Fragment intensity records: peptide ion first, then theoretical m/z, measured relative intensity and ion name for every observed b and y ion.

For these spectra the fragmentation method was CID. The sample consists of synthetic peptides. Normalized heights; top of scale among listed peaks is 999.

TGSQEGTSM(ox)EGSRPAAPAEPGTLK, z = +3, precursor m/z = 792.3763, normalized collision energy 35
* 374.167 [30] b4
* 442.248 [10] y9++
* 503.210 [90] b5
* 515.319 [140] y5
* 526.293 [50] y11++
* 604.343 [100] y12++
* 644.361 [40] y6
* 647.859 [50] y13++
* 661.279 [20] b7
* 662.775 [80] b13++
* 676.370 [200] y14++
* 740.891 [130] y15++
* 746.820 [70] b15++
* 748.311 [30] b8
* 782.339 [110] b16++
* 812.451 [190] y8
* 814.409 [110] y16++
* 857.925 [330] y17++
* 866.384 [30] b18++
* 883.488 [50] y9
* 895.346 [20] b9
* 908.449 [170] y18++
* 930.905 [100] b19++
* 936.960 [999] y19++
* 954.525 [20] y10
* 1001.481 [539] y20++
* 1007.942 [10] b21++
* 1024.389 [40] b10
* 1051.578 [140] y11
* 1058.466 [20] b22++
* 1065.510 [70] y21++
* 1109.026 [40] y22++
* 1115.008 [10] b23++
* 1324.543 [20] b13
* 1563.670 [10] b16

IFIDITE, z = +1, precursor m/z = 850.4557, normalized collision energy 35
* 249.108 [20] y2
* 261.160 [50] b2
* 362.192 [30] y3
* 374.244 [40] b3
* 477.219 [80] y4
* 489.271 [999] b4
* 590.303 [290] y5
* 602.355 [959] b5
* 703.403 [370] b6
* 737.372 [10] y6

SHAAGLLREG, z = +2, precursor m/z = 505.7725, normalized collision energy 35
* 225.098 [519] b2
* 296.135 [300] b3
* 325.685 [10] b7++
* 361.183 [90] y3
* 367.172 [150] b4
* 393.727 [10] y8++
* 403.735 [150] b8++
* 424.194 [80] b5
* 462.257 [160] y9++
* 468.257 [470] b9++
* 474.267 [250] y4
* 537.278 [100] b6
* 587.351 [60] y5
* 644.373 [410] y6
* 650.362 [60] b7
* 715.410 [529] y7
* 786.447 [999] y8
* 806.463 [30] b8

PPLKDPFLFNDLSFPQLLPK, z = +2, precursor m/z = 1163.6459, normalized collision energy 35
* 357.250 [36] y3
* 436.292 [285] b4
* 470.334 [71] y4
* 551.319 [571] b5
* 598.392 [71] y5
* 636.353 [36] y11++
* 642.835 [71] b11++
* 648.372 [71] b6
* 695.445 [392] y6
* 699.377 [71] b12++
* 742.893 [143] b13++
* 766.430 [36] y13++
* 795.440 [107] b7
* 816.427 [71] b14++
* 842.513 [143] y7
* 864.953 [71] b15++
* 888.490 [71] y15++
* 908.524 [285] b8
* 929.545 [357] y8
* 946.004 [71] y16++
* 985.525 [214] b17++
* 1010.051 [71] y17++
* 1042.067 [178] b18++
* 1042.630 [606] y9
* 1055.592 [285] b9
* 1066.593 [178] y18++
* 1090.593 [178] b19++
* 1115.120 [178] y19++
* 1169.635 [71] b10
* 1271.699 [143] y11
* 1284.662 [571] b11
* 1397.746 [178] b12
* 1418.768 [178] y12
* 1484.778 [178] b13
* 1531.852 [107] y13
* 1631.847 [571] b14
* 1678.920 [71] y14
* 1775.973 [999] y15
* 1856.958 [36] b16
* 1891.000 [143] y16
* 1970.042 [71] b17

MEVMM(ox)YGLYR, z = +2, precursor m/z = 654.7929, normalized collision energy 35
* 261.090 [410] b2
* 338.182 [240] y2
* 360.159 [370] b3
* 409.697 [50] y6++
* 451.266 [140] y3
* 475.217 [80] y7++
* 491.199 [100] b4
* 508.288 [519] y4
* 524.751 [370] y8++
* 589.273 [90] y9++
* 638.235 [300] b5
* 671.351 [579] y5
* 801.298 [210] b6
* 818.387 [619] y6
* 858.319 [100] b7
* 949.427 [999] y7
* 971.404 [150] b8
* 1048.495 [889] y8
* 1134.467 [110] b9
* 1177.538 [80] y9

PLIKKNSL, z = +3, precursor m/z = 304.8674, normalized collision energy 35
* 132.102 [91] y1
* 211.144 [227] b2
* 226.665 [182] b4++
* 290.713 [45] b5++
* 295.187 [136] y5++
* 347.734 [136] b6++
* 351.729 [590] y6++
* 391.250 [500] b7++
* 408.271 [999] y7++
* 461.272 [91] y4
* 589.367 [91] y5